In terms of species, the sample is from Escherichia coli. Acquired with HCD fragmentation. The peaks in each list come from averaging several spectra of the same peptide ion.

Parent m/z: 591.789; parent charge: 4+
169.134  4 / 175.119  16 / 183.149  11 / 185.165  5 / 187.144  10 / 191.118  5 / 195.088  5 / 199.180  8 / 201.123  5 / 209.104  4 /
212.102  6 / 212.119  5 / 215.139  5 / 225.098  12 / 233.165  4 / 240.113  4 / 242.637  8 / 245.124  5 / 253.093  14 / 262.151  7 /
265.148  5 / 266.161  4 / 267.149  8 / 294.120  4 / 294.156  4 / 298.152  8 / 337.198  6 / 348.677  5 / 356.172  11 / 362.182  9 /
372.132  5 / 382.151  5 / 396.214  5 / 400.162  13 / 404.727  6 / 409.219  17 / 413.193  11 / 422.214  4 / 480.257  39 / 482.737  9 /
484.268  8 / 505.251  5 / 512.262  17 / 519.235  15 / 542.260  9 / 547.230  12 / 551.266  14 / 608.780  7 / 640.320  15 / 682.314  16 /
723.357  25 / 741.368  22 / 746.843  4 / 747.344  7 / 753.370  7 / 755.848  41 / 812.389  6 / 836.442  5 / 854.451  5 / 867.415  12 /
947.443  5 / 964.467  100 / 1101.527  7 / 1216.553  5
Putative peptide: FAHGVQTLFFDHPNC[+57.0215]IAFSR (99%)
Theoretical neutral mass: 2363.1270 Da | Share of listed intensity explained: 81% | Source protein: Cytoplasmic alpha-amylase (amyA, P26612) | Protein positions: 405-424 | Protein's organism: Escherichia coli | Order not shown by the fragments: F1-H3, C15-I16
Fragment matches:
175.119	y1
262.151	y2
409.219	y3
480.257	y4
753.370	y6
867.415	y7
964.467	y8
482.737	y8^2
1101.527	y9
551.266	y9^2
1216.553	y10
608.780	y10^2
682.314	y11^2
755.848	y12^2
812.389	y13^2
356.172	b3
413.193	b4
512.262	b5
640.320	b6
741.368	b7
854.451	b8
245.124	y2-NH3
947.443	y8-NH3
542.260	y9-H2O^2
746.843	y12-H2O^2
723.357	b7-H2O
362.182	b7-H2O^2
836.442	b8-H2O
191.118	a2
484.268	a5
187.144	int. TL-CO
195.088	int. HG
209.104	int. AH
212.102	int. PN
215.139	int. TL
225.098	int. DH-CO
253.093	int. DH
294.156	int. HGV
372.132	int. PNC[+57.0215]
400.162	int. FDH
422.214	int. HGVQ
547.230	int. FFDH
747.344	y12-H2O^2 13C